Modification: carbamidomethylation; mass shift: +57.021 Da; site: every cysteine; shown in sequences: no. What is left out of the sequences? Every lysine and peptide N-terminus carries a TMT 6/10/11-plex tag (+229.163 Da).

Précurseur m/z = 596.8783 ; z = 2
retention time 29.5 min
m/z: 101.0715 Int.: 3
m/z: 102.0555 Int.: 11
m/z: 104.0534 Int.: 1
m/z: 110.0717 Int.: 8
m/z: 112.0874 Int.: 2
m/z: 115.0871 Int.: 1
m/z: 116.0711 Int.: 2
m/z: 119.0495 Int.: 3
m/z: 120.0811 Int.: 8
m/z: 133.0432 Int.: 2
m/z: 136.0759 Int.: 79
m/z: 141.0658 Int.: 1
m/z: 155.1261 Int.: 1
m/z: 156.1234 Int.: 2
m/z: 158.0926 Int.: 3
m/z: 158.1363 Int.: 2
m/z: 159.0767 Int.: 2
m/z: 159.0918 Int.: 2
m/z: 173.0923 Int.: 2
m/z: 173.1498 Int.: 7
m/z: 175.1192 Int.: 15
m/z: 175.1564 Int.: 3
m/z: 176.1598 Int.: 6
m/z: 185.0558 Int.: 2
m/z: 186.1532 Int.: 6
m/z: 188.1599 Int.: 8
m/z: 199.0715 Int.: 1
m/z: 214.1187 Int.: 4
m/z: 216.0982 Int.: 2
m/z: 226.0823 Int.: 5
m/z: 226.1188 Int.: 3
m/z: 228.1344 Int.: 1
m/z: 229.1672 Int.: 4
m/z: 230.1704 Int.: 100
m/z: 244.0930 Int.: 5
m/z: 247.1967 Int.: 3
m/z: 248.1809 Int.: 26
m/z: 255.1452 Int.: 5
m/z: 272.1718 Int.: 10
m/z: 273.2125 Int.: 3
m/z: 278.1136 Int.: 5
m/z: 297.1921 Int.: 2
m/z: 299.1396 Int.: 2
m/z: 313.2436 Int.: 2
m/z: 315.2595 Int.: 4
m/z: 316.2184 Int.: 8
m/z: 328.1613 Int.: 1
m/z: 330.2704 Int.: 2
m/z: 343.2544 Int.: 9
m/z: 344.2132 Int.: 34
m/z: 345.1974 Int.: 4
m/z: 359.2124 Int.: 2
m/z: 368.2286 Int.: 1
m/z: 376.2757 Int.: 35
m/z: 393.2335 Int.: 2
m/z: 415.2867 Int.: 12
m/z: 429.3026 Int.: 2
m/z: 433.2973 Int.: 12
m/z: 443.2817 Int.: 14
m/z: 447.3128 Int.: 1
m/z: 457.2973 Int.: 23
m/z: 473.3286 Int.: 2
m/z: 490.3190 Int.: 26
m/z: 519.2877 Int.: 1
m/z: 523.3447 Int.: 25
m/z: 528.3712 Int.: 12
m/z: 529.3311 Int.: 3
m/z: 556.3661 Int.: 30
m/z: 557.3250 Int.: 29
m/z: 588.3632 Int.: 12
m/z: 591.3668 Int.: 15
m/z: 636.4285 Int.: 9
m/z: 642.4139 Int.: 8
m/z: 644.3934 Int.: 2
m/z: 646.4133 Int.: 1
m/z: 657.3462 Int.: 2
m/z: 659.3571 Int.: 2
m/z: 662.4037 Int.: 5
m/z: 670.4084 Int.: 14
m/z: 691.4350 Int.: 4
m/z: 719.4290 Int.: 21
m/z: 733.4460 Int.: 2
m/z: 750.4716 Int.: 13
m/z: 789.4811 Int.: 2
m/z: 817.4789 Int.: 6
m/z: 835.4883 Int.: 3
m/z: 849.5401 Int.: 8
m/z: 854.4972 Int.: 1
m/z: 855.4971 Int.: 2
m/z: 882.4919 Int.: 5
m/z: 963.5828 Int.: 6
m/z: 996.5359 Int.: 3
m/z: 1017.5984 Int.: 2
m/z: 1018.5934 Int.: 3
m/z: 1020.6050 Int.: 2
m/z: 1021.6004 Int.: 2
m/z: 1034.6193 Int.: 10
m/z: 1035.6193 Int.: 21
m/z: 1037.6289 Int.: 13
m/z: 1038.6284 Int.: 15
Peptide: INVGGFK
ID confidence: tentative
Alternatives: LNVGGFK (tentative)
These differ only by I and L, which have the same mass.
Measured neutral mass: 1191.742 Da
Labelled peaks (best match): 376.2757 is y1 | 523.3447 is y2 | 343.2544 is b1 | 457.2973 is b2 | 556.3661 is b3 | 670.4084 is b5 | 817.4789 is b6 | 719.4290 is y5-NH3 | 315.2595 is a1 | 429.3026 is a2 | 528.3712 is a3 | 642.4139 is a5 | 789.4811 is a6 | 588.3632 is prec-NH3^2 | 214.1187 is internal VGG | 328.1613 is internal NVGG | 120.0811 is imm(F) | 230.1704 is tag ion
Probable second peptide in the scan: INVYYNEATGGK (3+), giving 433.2973 is y2 | 490.3190 is y3 | 591.3668 is y4 | 662.4037 is y5 | 882.4919 is b5 | 996.5359 is b6

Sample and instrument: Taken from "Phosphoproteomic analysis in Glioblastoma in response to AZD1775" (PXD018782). Origin (species): Homo sapiens. The enzyme used for digestion was trypsin. Ions fragmented via HCD.